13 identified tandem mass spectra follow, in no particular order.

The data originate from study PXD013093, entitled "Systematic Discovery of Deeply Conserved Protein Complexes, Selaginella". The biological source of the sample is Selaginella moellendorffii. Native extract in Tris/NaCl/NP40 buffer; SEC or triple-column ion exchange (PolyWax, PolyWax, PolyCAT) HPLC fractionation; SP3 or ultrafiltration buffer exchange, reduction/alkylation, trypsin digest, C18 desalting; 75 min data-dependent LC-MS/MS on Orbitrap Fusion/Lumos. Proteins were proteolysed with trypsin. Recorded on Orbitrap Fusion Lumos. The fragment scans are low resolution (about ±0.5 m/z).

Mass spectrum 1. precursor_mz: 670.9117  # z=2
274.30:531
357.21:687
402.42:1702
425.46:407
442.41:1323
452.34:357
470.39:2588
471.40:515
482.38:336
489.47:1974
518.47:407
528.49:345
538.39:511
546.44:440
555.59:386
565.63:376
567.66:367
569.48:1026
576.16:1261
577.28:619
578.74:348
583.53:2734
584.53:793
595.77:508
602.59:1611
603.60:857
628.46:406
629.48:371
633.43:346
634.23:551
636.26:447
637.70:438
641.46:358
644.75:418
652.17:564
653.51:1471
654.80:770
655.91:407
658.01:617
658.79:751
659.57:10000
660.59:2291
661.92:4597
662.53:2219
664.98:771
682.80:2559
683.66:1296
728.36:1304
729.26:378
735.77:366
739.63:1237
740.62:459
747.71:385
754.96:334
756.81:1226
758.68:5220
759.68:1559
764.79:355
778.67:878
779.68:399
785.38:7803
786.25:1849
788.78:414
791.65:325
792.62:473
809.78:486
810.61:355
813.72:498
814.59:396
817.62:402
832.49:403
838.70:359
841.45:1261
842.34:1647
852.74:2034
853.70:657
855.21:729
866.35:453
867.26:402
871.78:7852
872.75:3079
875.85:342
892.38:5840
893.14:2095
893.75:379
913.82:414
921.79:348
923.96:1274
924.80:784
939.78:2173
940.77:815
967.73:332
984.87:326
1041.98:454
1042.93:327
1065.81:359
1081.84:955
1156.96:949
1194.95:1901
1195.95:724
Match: ALDGIIVGLSAAIK
Confidence: 99%
PTMs: none
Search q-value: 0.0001
Protein match: FAD-binding domain-containing protein (SELMODRAFT_444652, D8SBV4)
Protein's organism: Selaginella moellendorffii
Matched peaks: [(659.57, "y7+"), (871.78, "y9+"), (758.68, "y8+"), (661.92, "precursor-H2O++"), (872.75, "y9+ isotope"), (583.53, "b6+"), (470.39, "b5+"), (660.59, "y7+ isotope"), (939.78, "b10+"), (852.74, "b9+"), (489.47, "y5+"), (1194.95, "b13+"), (402.42, "y4+"), (602.59, "y6+"), (759.68, "y8+ isotope"), (442.41, "a5+"), (739.63, "b8+"), (1081.84, "b12+"), (1156.96, "y12+"), (940.77, "b10+ isotope"), (1195.95, "b13+ isotope"), (555.59, "a6+"), (921.79, "b10-H2O+"), (984.87, "y10+")]

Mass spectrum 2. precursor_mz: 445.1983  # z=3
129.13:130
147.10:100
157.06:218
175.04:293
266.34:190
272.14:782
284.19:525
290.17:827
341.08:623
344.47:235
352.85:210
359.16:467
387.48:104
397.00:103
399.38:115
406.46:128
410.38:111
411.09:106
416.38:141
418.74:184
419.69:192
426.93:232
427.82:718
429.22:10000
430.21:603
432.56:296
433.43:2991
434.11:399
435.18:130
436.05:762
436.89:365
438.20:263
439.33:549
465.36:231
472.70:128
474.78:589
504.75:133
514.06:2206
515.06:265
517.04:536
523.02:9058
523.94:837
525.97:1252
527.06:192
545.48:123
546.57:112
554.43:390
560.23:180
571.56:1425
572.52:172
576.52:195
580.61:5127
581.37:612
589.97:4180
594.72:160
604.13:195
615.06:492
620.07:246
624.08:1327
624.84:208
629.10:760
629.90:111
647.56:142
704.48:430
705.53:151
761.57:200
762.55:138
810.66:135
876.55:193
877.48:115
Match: SSDPHYTFDHK
Confidence: 99%
PTMs: none
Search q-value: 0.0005
Matched peaks: [(523.02, "y8++"), (580.61, "y9++"), (514.06, "y8-H2O++"), (571.56, "y9-H2O++"), (624.08, "y10++"), (525.97, "b9++"), (290.17, "b3+"), (272.14, "b3-H2O+"), (284.19, "y2+"), (175.04, "b2+"), (157.06, "b2-H2O+")]

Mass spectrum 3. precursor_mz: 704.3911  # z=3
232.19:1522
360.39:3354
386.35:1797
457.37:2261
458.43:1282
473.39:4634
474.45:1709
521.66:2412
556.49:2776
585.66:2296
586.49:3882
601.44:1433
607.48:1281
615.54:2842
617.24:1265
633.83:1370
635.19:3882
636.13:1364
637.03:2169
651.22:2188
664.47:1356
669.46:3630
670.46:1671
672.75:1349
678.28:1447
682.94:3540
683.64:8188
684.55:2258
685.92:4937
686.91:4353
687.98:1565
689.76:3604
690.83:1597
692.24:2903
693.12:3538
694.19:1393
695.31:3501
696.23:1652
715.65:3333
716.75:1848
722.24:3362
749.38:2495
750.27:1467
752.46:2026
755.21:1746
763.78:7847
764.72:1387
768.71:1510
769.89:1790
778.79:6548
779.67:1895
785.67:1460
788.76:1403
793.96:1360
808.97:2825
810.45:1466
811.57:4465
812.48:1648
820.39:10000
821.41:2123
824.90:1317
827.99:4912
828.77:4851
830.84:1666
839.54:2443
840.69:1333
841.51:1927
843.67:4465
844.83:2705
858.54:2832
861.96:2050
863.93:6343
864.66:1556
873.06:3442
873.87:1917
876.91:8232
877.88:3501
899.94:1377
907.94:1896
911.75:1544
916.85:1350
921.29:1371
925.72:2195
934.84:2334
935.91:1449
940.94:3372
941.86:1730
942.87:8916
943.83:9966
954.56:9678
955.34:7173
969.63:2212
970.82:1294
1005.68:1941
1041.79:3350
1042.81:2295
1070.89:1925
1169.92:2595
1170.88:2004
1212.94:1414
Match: ILATDTPVMVQVQELLQGR
Confidence: 99%
PTMs: none
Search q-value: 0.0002
Matched peaks: [(820.39, "b15++"), (876.91, "b16++"), (763.78, "b14++"), (473.39, "y4+"), (811.57, "b8+"), (843.67, "y7+"), (586.49, "y5+"), (635.19, "b12++"), (940.94, "b17++"), (360.39, "y3+"), (1041.79, "b10+"), (715.65, "y6+"), (615.54, "b6+"), (844.83, "y7+ isotope"), (521.66, "b10++"), (585.66, "y10++ or b11++"), (1042.81, "b10+ isotope"), (651.22, "y11++"), (716.75, "y6+ isotope"), (474.45, "y4+ isotope"), (812.48, "b8+ isotope"), (232.19, "y2+")]

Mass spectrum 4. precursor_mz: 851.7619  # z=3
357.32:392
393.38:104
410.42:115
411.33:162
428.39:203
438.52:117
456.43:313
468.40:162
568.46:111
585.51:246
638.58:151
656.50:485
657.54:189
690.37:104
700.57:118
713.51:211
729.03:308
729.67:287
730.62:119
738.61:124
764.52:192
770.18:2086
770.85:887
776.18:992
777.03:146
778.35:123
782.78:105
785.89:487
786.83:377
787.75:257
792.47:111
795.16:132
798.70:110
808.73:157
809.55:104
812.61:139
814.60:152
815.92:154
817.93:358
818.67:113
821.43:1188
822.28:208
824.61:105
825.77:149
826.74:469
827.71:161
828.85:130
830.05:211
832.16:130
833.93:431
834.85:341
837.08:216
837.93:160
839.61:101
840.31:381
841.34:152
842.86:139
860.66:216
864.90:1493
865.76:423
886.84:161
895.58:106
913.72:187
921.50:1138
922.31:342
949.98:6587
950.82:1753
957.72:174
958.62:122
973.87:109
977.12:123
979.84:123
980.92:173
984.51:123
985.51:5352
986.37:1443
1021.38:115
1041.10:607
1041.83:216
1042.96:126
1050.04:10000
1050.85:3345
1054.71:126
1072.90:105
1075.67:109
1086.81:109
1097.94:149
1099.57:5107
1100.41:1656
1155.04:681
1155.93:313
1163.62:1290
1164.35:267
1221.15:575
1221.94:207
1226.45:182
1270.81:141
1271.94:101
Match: LDQVEAGLSALGEALEAGFEDYKK
Confidence: 99%
PTMs: none
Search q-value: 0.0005
Matched peaks: [(949.98, "y18++"), (770.18, "y22-H2O+++"), (864.90, "y16++"), (776.18, "y22+++"), (785.89, "y14++"), (656.50, "b6+"), (826.74, "b8+"), (357.32, "b3+"), (456.43, "b4+"), (729.03, "y13++"), (585.51, "b5+"), (713.51, "b7+"), (657.54, "b6+ isotope"), (827.71, "b8+ isotope")]

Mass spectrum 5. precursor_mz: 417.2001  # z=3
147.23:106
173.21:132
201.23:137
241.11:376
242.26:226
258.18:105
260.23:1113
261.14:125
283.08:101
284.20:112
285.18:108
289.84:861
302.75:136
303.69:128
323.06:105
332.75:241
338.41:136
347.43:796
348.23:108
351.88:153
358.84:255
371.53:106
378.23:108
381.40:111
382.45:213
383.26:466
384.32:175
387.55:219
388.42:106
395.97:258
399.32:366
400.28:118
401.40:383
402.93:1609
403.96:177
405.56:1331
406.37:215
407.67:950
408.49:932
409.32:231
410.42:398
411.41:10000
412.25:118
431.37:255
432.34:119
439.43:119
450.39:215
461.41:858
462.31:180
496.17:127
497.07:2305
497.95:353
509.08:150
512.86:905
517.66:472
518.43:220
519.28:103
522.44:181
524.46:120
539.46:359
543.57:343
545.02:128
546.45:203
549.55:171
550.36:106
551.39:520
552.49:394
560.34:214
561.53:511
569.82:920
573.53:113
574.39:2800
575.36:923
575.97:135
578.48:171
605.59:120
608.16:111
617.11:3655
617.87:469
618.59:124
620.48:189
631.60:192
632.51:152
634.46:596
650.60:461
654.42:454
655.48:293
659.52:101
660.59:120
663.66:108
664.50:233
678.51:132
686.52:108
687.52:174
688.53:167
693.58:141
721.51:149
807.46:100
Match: QEAVEDFFHK
Confidence: 99%
PTMs: none
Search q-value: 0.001
Matched peaks: [(411.41, "precursor-H2O+++"), (497.07, "y8++"), (402.93, "y6-H2O++"), (289.84, "y4++"), (461.41, "y7++"), (347.43, "y5++"), (241.11, "b2-NH3+"), (431.37, "y3+"), (560.34, "y4-H2O+")]

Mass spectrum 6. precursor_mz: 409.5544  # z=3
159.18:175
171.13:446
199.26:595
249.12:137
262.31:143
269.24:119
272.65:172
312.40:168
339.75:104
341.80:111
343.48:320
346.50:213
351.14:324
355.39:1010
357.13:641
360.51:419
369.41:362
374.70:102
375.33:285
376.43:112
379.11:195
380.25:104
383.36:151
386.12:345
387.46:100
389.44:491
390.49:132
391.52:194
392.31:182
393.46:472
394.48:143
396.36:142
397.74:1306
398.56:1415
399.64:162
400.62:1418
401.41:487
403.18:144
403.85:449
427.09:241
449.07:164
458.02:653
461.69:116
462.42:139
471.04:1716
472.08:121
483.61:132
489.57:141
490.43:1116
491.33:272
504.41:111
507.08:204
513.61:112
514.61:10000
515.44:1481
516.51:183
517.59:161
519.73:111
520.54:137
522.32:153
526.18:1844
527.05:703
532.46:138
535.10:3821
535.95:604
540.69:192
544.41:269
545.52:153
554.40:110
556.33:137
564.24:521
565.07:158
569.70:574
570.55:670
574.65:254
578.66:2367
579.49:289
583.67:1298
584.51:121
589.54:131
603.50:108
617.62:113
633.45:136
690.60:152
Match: ASQLHSIDLSR
Confidence: 99%
PTMs: none
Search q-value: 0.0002
Matched peaks: [(535.10, "y9++"), (578.66, "y10++"), (471.04, "y8++"), (490.43, "y4+"), (369.41, "b7++"), (375.33, "y3+"), (491.33, "y4+ isotope")]

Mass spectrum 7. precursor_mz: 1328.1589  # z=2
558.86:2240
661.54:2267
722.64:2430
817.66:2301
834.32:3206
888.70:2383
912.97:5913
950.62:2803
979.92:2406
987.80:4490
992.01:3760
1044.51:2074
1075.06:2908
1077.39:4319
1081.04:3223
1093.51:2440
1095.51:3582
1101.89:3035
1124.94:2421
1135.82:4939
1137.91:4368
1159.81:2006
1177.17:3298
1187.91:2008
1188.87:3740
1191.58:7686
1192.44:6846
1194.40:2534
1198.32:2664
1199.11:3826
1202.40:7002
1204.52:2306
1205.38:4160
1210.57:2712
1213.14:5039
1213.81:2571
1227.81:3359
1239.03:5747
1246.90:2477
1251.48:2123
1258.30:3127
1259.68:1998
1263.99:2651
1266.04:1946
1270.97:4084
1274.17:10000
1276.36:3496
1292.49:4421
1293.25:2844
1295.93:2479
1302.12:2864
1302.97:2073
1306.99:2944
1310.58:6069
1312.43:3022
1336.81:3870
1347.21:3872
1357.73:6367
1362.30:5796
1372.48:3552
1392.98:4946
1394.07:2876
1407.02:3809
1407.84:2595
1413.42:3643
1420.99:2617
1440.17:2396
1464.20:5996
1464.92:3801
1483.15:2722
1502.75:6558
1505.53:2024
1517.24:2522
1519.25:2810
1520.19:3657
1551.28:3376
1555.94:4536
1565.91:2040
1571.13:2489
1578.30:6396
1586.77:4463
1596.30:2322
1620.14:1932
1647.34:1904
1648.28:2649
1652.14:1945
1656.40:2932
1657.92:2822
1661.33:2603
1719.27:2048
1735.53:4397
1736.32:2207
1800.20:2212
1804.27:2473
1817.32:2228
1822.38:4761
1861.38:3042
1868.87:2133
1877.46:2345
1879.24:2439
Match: FDDVEEVSSALAEYIVQVSNEAIK
Confidence: 90%
PTMs: none
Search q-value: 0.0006
Matched peaks: [(1464.20, "y13+"), (1392.98, "y12+"), (1822.38, "y17+"), (1555.94, "b14+"), (987.80, "y9+"), (1394.07, "y12+ isotope"), (1263.99, "y11+"), (1648.28, "y15+"), (1246.90, "y11-NH3+"), (1804.27, "y17-H2O+"), (1879.24, "b17-NH3+"), (888.70, "y8+"), (661.54, "y6+")]

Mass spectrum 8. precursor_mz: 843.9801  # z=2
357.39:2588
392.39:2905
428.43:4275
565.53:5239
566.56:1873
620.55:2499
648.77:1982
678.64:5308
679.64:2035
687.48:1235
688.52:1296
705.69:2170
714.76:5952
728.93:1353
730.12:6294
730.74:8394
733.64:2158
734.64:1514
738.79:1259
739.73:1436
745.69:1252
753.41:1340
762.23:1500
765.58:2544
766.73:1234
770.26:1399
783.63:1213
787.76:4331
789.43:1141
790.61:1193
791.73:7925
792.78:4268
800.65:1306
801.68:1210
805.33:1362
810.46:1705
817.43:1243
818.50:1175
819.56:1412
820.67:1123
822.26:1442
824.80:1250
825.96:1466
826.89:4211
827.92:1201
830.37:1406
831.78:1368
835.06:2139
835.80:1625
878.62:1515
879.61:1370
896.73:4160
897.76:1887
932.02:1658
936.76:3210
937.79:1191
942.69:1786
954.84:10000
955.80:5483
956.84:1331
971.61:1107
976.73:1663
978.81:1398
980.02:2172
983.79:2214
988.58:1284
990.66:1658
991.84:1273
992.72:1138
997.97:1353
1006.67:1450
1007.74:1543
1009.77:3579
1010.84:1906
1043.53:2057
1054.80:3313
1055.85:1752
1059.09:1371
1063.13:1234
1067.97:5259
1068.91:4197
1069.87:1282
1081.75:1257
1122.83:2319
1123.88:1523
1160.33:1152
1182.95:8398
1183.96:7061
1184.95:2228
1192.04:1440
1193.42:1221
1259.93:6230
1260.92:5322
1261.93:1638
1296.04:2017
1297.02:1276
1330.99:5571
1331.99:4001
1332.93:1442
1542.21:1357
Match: LDYLDLYLIHAPLK
Confidence: 99%
PTMs: none
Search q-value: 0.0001
Matched peaks: [(954.84, "y8+"), (1182.95, "y10+"), (791.73, "y7+"), (1183.96, "y10+ isotope"), (730.12, "y12++"), (1259.93, "b10+"), (714.76, "b12++"), (1330.99, "b11+"), (955.80, "y8+ isotope"), (1260.92, "b10+ isotope"), (678.64, "y6+"), (1067.97, "y9+"), (565.53, "y5+"), (787.76, "y13++"), (428.43, "y4+"), (792.78, "y7+ isotope"), (1068.91, "y9+ isotope"), (896.73, "b7+"), (1331.99, "b11+ isotope"), (1009.77, "b8+"), (392.39, "b3+"), (357.39, "y3+"), (620.55, "b5+"), (1122.83, "b9+"), (705.69, "a6+ or b12-H2O++"), (733.64, "b6+"), (835.06, "precursor-H2O++"), (679.64, "y6+ isotope"), (1296.04, "y11+"), (648.77, "y11++"), (1010.84, "b8+ isotope"), (897.76, "b7+ isotope"), (566.56, "y5+ isotope"), (1123.88, "b9+ isotope"), (878.62, "b7-H2O+"), (1297.02, "y11+ isotope")]

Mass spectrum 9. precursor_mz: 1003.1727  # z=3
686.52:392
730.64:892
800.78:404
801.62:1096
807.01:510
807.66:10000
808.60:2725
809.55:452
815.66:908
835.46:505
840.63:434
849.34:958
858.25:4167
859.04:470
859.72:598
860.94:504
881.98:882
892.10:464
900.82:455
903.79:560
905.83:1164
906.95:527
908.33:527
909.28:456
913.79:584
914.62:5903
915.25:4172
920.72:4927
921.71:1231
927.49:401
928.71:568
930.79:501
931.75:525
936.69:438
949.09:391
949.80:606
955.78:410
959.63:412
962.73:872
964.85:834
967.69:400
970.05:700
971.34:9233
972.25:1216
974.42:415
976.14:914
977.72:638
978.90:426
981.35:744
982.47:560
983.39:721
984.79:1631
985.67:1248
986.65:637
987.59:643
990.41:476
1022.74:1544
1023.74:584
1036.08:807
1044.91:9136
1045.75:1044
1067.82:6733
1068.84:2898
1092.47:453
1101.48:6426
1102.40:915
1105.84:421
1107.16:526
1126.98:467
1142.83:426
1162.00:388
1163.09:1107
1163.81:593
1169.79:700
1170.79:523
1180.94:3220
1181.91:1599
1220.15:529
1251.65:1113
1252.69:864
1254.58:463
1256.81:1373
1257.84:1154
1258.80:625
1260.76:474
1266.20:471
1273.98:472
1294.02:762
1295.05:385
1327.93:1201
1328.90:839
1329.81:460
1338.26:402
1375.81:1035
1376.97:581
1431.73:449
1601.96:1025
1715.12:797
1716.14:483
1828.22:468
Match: LDLSGSLESNEDDPELILFIPFTTDVK
Confidence: 90%
PTMs: none
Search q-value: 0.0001
Matched peaks: [(807.66, "y7+"), (971.34, "b18++"), (1044.91, "b19++"), (1067.82, "y9+"), (1101.48, "b20++"), (914.62, "b17++"), (920.72, "y8+"), (858.25, "b16++"), (1180.94, "y10+"), (1068.84, "y9+ isotope"), (808.60, "y7+ isotope"), (1181.91, "y10+ isotope"), (921.71, "y8+ isotope"), (905.83, "b17-H2O++"), (801.62, "b15++"), (1375.81, "b13+"), (1601.96, "b15+"), (849.34, "b16-H2O++"), (815.66, "b8+"), (1715.12, "b16+"), (1294.02, "y11+"), (1376.97, "b13+ isotope"), (1716.14, "b16+ isotope"), (1260.76, "b12+"), (1828.22, "b17+"), (686.52, "b7+"), (1162.00, "y20++"), (1295.05, "y11+ isotope")]

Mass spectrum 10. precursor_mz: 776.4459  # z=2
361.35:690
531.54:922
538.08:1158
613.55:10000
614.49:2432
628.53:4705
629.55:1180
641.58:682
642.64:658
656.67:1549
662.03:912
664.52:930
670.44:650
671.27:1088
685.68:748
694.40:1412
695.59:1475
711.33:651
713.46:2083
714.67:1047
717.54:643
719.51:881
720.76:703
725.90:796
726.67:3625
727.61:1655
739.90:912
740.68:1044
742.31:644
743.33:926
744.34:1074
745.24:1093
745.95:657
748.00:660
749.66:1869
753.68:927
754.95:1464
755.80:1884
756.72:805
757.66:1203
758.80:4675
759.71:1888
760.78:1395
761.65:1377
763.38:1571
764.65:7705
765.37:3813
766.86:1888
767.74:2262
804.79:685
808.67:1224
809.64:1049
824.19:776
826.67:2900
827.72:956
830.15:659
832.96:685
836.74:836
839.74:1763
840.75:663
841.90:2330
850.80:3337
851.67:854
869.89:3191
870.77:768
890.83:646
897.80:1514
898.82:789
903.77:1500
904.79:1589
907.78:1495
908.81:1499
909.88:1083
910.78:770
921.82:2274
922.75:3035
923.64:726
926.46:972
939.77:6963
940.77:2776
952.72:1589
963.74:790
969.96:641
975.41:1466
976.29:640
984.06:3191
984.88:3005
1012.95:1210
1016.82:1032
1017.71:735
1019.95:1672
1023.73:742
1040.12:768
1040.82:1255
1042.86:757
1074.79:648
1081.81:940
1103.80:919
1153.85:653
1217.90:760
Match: TQQLELLLPVNQR
Confidence: 99%
PTMs: none
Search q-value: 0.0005
Protein match: DUF1995 domain-containing protein (SELMODRAFT_429956, D8T7W0)
Protein's organism: Selaginella moellendorffii
Matched peaks: [(613.55, "y5+"), (939.77, "b8+"), (726.67, "y6+"), (922.75, "b8-NH3+"), (826.67, "b7+"), (940.77, "b8+ isotope"), (614.49, "y5+ isotope"), (921.82, "b8-H2O+"), (767.74, "precursor-H2O++"), (839.74, "y7+"), (727.61, "y6+ isotope"), (952.72, "y8+"), (695.59, "b6-H2O+"), (808.67, "b7-H2O+"), (827.72, "b7+ isotope"), (1081.81, "y9+"), (662.03, "y11++"), (923.64, "b8-NH3+ isotope"), (840.75, "y7+ isotope")]

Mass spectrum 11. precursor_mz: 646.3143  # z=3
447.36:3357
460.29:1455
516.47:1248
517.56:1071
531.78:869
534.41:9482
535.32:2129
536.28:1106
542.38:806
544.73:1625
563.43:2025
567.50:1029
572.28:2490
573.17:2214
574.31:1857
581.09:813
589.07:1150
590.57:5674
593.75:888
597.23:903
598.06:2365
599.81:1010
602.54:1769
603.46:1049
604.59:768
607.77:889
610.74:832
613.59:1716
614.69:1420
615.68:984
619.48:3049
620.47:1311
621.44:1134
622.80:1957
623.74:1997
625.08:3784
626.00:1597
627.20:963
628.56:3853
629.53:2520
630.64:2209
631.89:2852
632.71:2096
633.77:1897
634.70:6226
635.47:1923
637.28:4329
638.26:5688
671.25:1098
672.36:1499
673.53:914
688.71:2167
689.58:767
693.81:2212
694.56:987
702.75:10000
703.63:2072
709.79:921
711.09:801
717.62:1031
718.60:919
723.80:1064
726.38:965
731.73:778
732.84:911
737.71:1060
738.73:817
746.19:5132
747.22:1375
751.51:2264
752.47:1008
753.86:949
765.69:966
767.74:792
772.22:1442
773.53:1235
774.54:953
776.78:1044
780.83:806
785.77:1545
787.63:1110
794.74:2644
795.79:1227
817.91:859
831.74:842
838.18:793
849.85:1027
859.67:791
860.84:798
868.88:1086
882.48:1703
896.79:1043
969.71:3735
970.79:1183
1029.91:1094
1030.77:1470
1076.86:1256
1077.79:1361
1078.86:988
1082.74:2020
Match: ELHLQLDM(+15.99)M(+15.99)FLSGSQR
Confidence: 95%
PTMs: oxidation on M8 and oxidation on M9
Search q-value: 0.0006
Matched peaks: [(702.75, "b11++"), (534.41, "y5+"), (746.19, "b12++"), (447.36, "y4+"), (535.32, "y5+ isotope"), (602.54, "y10++")]

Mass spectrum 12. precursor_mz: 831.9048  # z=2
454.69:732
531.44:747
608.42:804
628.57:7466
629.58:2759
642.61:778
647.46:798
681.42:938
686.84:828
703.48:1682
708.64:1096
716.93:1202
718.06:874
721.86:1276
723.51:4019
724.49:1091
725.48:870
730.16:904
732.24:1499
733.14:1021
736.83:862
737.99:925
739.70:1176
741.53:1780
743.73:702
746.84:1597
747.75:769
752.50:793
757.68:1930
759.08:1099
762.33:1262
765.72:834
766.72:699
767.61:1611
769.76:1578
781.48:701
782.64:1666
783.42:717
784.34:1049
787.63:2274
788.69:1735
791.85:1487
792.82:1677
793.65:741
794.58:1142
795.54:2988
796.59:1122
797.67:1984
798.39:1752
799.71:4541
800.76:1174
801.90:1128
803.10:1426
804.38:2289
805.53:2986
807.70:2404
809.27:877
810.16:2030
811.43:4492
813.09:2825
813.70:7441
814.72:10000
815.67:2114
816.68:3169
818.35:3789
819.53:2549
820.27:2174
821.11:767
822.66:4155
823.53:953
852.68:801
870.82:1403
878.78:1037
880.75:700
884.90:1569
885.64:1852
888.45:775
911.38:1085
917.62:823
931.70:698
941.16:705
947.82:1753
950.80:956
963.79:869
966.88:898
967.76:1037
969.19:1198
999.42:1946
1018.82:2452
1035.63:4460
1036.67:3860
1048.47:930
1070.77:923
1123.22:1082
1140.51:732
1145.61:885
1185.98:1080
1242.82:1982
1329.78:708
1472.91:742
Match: VTGYGDAEQNPPSSLK
Confidence: 99%
PTMs: none
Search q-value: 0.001
Matched peaks: [(628.57, "y6+"), (1035.63, "b10+"), (822.66, "precursor-H2O++"), (629.58, "y6+ isotope"), (1242.82, "y12+"), (782.64, "y15++"), (732.24, "y14++"), (870.82, "y8+"), (1070.77, "y10+"), (647.46, "b7-NH3+"), (531.44, "y5+")]

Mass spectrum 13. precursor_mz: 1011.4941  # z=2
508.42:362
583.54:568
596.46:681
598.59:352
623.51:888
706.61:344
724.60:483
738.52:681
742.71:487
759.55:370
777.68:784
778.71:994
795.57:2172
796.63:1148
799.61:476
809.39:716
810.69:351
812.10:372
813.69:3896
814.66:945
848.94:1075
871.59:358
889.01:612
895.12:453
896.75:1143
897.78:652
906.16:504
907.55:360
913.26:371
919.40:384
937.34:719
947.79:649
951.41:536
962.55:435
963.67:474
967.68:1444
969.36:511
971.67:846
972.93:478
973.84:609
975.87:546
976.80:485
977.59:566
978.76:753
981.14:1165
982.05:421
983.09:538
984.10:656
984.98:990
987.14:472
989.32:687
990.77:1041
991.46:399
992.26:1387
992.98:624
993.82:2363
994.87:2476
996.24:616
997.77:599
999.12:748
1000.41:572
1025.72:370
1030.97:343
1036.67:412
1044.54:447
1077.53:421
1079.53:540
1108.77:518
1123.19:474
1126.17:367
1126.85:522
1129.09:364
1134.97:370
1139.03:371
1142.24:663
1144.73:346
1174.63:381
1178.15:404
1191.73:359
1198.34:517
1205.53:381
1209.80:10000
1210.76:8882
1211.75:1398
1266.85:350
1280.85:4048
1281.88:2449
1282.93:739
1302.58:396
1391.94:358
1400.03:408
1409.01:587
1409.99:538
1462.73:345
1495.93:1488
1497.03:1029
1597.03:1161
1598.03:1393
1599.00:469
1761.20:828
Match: GGVIVTSQAPSESADDFVSR
Confidence: 99%
PTMs: none
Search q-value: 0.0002
Matched peaks: [(1209.80, "y11+"), (1210.76, "y11+ isotope"), (1280.85, "y12+"), (813.69, "b9+"), (1281.88, "y12+ isotope"), (795.57, "b9-H2O+"), (1495.93, "y14+"), (1598.03, "y15+ isotope"), (1597.03, "y15+"), (896.75, "y8+"), (1497.03, "y14+ isotope"), (814.66, "b9+ isotope"), (623.51, "y5+"), (1761.20, "b18+"), (738.52, "y6+"), (897.78, "y8+ isotope"), (997.77, "b11+"), (1126.85, "b12+"), (1108.77, "b12-H2O+"), (742.71, "b8+"), (724.60, "b8-H2O+"), (1400.03, "b15+"), (1025.72, "y9+"), (508.42, "y4+"), (1191.73, "y11-H2O+"), (1266.85, "b14-H2O+")]